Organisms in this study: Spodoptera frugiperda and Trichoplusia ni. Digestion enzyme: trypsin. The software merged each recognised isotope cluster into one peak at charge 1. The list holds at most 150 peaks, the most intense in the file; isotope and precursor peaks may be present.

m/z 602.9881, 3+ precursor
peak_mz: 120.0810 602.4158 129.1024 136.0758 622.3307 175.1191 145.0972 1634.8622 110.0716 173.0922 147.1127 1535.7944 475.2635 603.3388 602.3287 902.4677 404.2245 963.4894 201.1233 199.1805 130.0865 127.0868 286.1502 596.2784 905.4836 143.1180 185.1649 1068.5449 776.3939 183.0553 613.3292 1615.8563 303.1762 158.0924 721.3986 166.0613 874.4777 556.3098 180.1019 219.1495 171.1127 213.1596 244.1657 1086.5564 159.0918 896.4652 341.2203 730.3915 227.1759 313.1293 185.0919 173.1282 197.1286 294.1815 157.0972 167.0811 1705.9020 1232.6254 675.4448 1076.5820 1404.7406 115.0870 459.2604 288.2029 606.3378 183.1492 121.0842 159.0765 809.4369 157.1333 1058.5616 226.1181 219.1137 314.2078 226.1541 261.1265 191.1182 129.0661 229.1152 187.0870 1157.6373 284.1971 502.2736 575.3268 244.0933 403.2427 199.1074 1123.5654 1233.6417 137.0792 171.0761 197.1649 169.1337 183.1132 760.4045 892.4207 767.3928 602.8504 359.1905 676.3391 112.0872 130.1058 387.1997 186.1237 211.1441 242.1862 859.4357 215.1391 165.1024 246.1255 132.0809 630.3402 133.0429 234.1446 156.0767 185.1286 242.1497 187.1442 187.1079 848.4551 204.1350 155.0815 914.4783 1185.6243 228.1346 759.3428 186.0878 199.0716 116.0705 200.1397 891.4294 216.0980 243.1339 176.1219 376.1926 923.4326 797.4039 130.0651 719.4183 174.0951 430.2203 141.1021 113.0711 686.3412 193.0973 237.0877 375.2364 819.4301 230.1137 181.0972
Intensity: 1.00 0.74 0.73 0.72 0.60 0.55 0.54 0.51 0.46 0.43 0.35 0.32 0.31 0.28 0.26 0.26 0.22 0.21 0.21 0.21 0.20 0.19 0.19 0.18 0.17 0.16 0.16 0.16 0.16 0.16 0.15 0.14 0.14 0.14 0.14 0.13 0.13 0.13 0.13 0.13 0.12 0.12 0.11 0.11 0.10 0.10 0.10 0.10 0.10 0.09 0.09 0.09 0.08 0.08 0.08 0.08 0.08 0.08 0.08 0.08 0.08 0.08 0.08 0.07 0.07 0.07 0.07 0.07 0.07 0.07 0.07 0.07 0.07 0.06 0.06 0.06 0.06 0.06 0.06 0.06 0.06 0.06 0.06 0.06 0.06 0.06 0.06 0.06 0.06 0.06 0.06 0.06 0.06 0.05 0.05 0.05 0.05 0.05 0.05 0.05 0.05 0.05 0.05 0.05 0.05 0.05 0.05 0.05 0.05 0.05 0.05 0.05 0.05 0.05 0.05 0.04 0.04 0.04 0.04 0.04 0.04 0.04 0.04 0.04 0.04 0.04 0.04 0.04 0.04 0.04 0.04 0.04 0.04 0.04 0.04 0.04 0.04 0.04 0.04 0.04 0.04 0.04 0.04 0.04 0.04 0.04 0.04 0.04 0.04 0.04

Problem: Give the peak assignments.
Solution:
175.1191: y1
303.1762: y3
404.2245: y4
475.2635: y5
622.3307: y6
721.3986: y7
905.4836: y9
1232.6254: y12
1535.7944: y14
1634.8622: y15
1705.9020: y16
173.0922: b2
575.3268: b5
902.4677: b8
1086.5564: b10
1185.6243: b11
158.0924: y1-NH3
286.1502: y3-NH3
387.1997: y4-NH3
155.0815: b2-H2O
1068.5449: b10-H2O
145.0972: a2
244.1657: a3
874.4777: a8
1058.5616: a10
1157.6373: a11
129.0661: int. GA
143.1180: int. AV-CO
157.0972: int. PS-CO
159.0765: int. TG
167.0811: int. PS-H2O
171.1127: int. AV
181.0972: int. PT-H2O
185.0919: int. PS
187.1079: int. SV
191.1182: int. FA-CO
199.1074: int. PT
219.1137: int. FA
230.1137: int. ATG
403.2427: int. VFR
502.2736: int. FRPT
112.0872: R-NH3 immonium
120.0810: F immonium
121.0842: F immonium isotope
174.0951: b2 isotope
176.1219: y1 isotope

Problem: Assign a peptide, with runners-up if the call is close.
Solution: TAVFRPTEPSVFATGAR, probability 0.99

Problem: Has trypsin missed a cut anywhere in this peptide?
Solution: Count: 0.

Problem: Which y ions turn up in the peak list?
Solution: y1, y3, y4, y5, y6, y7, y9, y12, y14, y15 and y16.

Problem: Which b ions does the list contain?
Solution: b2, b5, b8, b10 and b11.